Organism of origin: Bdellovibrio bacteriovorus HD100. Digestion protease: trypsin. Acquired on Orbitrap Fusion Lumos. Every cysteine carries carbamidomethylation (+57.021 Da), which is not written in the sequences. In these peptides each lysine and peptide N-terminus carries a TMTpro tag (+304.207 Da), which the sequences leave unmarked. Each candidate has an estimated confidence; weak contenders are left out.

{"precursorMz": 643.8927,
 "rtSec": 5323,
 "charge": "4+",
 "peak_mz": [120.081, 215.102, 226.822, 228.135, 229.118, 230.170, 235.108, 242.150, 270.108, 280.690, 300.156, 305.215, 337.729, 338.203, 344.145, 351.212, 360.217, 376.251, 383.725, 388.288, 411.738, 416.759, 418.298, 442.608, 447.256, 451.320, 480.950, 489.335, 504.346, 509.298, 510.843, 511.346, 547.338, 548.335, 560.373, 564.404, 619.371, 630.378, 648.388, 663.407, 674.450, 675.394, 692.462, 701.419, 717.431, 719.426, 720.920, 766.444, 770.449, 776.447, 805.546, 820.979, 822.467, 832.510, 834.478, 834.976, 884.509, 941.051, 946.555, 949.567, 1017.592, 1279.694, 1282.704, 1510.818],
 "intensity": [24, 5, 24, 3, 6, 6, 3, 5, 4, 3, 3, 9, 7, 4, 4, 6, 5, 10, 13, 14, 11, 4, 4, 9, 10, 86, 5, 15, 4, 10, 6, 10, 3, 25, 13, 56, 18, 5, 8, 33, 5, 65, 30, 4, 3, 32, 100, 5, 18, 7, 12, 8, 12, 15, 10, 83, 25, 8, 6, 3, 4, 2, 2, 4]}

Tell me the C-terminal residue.
Lysine (K).

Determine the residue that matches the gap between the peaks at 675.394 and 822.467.
Measured gap 147.073 versus residue mass 147.068: a match to phenylalanine (F).

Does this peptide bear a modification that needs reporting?
Modifications to report: none.

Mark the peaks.
ion	m/z
y1	451.320
y2	564.404
y3	692.462
y4	805.546
b1	376.251
b2	489.335
b3	560.373
b4	675.394
b5	822.467
b7^2	663.407
b8^2	720.920
b9^2	770.449
b10^2	834.976
b11^2	884.509
b12^2	941.051
y3-H2O	674.450
internal-DV	215.102
internal-VE	229.118
internal-LQ	242.150
internal-LAD	300.156
internal-DVE	344.145
internal-AK	504.346
internal-KD	548.335
internal-AKD	619.371
internal-DFAK	766.444
internal-KDVE	776.447
immonium F	120.081
intact tag	305.215

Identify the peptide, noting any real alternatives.
ALADFAKDVEVLQIK (99%)

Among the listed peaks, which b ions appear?
b1, b2, b3, b4, b5, b7, b8, b9, b10, b11 and b12.

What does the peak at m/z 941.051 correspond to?
m/z 941.051 = b12^2; the first 12 residues (ALADFAKDVEVL), charge 2+.

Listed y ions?
y1, y2, y3 and y4.

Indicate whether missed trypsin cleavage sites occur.
The count is 1, after K7.